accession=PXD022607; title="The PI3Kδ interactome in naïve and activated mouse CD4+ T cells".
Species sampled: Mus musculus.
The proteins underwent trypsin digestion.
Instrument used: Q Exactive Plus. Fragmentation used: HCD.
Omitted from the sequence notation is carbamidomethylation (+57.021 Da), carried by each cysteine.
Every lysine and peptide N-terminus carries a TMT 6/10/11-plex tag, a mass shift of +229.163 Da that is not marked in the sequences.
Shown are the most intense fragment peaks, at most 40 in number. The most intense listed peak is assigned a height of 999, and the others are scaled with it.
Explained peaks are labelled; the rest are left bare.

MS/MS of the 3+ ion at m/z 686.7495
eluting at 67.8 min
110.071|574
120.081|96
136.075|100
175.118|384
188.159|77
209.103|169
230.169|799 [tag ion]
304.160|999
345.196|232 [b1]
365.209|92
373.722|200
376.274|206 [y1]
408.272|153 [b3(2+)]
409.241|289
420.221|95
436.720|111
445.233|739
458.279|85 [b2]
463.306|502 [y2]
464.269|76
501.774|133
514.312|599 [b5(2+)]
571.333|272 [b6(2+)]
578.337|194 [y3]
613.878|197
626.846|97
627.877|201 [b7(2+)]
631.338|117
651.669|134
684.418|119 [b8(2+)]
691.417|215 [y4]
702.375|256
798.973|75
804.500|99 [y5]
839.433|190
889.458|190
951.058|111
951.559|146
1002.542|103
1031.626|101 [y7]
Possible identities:
#1 DIKPDNLLLDSK 0.99
Modifications: only the fixed ones
Calculated monoisotopic mass: 2057.2341 Da
Precursor error: -3.6 ppm
Intensity explained: 40%
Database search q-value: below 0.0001